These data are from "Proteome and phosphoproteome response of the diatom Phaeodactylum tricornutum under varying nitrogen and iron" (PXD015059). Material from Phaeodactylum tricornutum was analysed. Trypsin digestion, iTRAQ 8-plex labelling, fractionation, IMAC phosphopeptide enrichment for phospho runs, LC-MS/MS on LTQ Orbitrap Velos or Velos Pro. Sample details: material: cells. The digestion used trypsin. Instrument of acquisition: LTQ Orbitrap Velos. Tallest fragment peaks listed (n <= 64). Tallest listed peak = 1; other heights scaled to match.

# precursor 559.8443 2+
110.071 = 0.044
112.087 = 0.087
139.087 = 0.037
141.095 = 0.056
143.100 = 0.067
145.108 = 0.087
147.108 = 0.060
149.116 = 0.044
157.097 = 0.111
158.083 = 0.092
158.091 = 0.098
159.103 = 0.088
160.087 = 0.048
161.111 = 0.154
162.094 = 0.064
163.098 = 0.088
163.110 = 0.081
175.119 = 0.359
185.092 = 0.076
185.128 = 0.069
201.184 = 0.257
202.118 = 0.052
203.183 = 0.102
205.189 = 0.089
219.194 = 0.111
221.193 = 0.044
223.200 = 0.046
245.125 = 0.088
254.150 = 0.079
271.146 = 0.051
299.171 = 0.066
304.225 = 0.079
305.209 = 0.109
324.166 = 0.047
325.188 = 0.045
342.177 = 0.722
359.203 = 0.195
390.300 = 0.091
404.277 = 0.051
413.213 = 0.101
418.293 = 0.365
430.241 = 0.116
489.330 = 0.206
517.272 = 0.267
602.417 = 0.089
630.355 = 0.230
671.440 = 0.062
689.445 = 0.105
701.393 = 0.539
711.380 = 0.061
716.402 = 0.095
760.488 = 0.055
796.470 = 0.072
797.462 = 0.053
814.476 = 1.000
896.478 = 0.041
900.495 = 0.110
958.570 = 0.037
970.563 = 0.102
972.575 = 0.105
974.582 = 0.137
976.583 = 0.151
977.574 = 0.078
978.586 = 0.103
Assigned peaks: 175.12 = y1 +R, 359.20 = y3 +PS, 430.24 = y4 +A, 517.27 = y5 +S, 630.36 = y6 +L, 701.39 = y7 +A, 418.29 = b1 +[+304.2054]-L, 489.33 = b2 +A, 602.42 = b3 +L, 689.45 = b4 +S, 760.49 = b5 +A, 158.09 = y1-NH3, 245.13 = y2-NH3, 342.18 = y3-NH3, 413.21 = y4-NH3, 671.44 = b4-H2O, 390.30 = a1, 157.10 = PS-CO internal, 185.09 = PS internal, 185.13 = AL internal, 112.09 = immonium R-NH3
Top candidate: [+304.2054]-LALSAPSR
Match probability: 0.99
Chemical formula: C42[13C]7H87N14[15N]O14 | Calculated mass: 1117.6762 Da | Error: -1.9 ppm | Bonds covered: 6 of 7 | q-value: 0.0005 | Protein match: Uncharacterized protein (PTTT1_LOCUS36368, A0A8J9TAJ4) | Residues: 19-26 | Organism: Phaeodactylum tricornutum | Precursor neutral mass: 1117.674 Da | Order not shown by the fragments: P6-S7